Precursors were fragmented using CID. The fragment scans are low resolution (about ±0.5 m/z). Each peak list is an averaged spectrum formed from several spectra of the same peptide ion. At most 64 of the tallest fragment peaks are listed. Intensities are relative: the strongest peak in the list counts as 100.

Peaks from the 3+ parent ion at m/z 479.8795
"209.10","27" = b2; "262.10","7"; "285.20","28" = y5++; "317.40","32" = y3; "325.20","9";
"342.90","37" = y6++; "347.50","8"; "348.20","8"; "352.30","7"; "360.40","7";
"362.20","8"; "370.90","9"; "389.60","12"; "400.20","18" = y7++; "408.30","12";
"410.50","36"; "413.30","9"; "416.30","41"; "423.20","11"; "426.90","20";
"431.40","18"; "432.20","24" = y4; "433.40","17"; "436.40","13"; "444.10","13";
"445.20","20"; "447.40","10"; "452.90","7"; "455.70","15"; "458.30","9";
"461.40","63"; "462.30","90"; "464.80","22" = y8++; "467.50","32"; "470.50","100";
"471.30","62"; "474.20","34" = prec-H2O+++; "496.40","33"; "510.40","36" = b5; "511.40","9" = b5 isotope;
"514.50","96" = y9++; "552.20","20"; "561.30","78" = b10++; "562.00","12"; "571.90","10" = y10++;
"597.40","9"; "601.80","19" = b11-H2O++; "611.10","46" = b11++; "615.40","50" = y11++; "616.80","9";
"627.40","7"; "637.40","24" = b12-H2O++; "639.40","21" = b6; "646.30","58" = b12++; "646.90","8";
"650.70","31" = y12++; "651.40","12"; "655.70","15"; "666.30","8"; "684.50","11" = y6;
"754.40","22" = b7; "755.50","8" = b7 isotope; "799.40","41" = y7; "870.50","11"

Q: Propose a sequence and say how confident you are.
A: HASDVEDDHDVAK, probability 0.99

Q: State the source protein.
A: Paired amphipathic helix protein pst1 (pst1, Q09750), residues 1441 to 1453.

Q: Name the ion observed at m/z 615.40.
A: m/z 615.40 = y11++; the last 11 residues (SDVEDDHDVAK), charge 2+.

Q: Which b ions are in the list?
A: b2, b5, b6, b7, b10, b11 and b12.